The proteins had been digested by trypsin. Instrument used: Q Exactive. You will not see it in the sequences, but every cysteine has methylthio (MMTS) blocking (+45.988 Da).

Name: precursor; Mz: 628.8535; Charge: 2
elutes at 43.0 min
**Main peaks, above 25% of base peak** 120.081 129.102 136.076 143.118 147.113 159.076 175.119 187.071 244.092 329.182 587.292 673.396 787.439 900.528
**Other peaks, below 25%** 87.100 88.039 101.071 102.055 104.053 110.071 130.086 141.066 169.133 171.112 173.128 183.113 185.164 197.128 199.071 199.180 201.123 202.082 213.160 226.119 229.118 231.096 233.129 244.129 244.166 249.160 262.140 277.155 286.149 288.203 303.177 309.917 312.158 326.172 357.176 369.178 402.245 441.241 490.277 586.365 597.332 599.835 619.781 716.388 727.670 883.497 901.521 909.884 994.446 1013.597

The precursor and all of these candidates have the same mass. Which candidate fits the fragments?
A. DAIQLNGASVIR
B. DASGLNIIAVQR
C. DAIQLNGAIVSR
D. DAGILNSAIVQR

D, peptide DAGILNSAIVQR.

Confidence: very strong
Peaks accounted for:
a1 88.04
immonium Q 101.07
a2 159.08
y1 175.12
b2 187.07
b3 244.09
y2-NH3 286.15
y2 303.18
a4 329.18
b4 357.18
y3 402.25
y5 586.37
y6 673.40
y7 787.44
y8-NH3 883.50
y8 900.53